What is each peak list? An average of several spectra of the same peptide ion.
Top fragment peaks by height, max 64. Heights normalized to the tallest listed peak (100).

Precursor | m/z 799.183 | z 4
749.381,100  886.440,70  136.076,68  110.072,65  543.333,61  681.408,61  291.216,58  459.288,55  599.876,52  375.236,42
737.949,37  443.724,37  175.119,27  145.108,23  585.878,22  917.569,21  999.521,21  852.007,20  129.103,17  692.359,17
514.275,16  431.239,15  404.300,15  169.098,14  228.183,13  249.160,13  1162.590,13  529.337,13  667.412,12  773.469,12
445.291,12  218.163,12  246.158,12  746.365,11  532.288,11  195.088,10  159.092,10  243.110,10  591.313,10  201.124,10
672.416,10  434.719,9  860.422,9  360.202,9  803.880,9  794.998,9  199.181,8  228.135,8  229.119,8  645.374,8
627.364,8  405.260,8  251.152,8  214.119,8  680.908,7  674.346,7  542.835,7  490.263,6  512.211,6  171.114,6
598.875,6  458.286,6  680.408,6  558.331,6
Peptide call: [+144.1021]-TNATIK[+144.1021]PAIYLLDSGGQYLHGTTDVTR
Confidence in the match: 0.99
Molecular formula: C136[13C]6H229N37[15N]2O44; Calculated monoisotopic mass: 3192.7023 Da; Backbone bonds with an ion: 21 of 26; Taxon: Plasmodium falciparum
Identified fragments: 175.119 y1, 375.236 y3, 490.263 y4, 591.313 y5, 692.359 y6, 749.381 y7, 886.440 y8, 443.724 y8++, 999.521 y9, 1162.590 y10, 746.365 y14++, 803.880 y15++, 860.422 y16++, 246.158 b1, 360.202 b2, 431.239 b3, 532.288 b4, 645.374 b5, 917.569 b6, 459.288 b6++, 543.333 b8++, 599.876 b9++, 681.408 b10++, 737.949 b11++, 852.007 b13++, 434.719 y8-H2O++, 514.275 b4-H2O, 627.364 b5-H2O, 218.163 a1, 169.098 int PA, 195.088 int HG, 201.124 int VT, 229.119 int LD, 243.110 int GGQ, 251.152 int LH, 558.331 int PAIYL, 110.072 immonium H, 136.076 immonium Y, 145.108 intact tag

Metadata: Species of origin: Plasmodium falciparum. The experiment used HCD for fragmentation.